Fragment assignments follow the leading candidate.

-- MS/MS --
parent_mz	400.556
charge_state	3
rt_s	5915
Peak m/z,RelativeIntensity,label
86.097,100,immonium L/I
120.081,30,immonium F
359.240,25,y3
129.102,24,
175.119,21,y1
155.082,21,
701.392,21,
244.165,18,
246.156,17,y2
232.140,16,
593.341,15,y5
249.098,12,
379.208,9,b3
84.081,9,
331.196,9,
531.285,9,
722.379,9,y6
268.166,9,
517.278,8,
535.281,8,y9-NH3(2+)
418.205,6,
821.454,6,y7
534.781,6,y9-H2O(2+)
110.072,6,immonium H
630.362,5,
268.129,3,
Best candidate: IQHVESFLAR
How sure: 0.99
Lower-ranked matches: none
Modified residues: none | Elemental formula: C54H86N16O15 | Theoretical neutral mass: 1198.6459 Da | Backbone bonds with an ion: 6 of 9 | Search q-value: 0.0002 | Source protein: Glyceraldehyde-3-phosphate dehydrogenase (PP_3443, Q88HB7) | Taxon: Pseudomonas putida | Order not fixed by the main ion series: I1-H3, S6-F7

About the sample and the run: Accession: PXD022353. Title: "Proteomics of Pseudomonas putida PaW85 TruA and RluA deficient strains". The sample was sourced from Pseudomonas putida KT2440. Experimental condition: strain: PaW85 (KT2440 isogenic); material: whole cells; genotype: wild type; medium: M9 glucose + casamino acids; time: mid-log phase. The digest was prepared with trypsin. Data acquired on LTQ Orbitrap XL.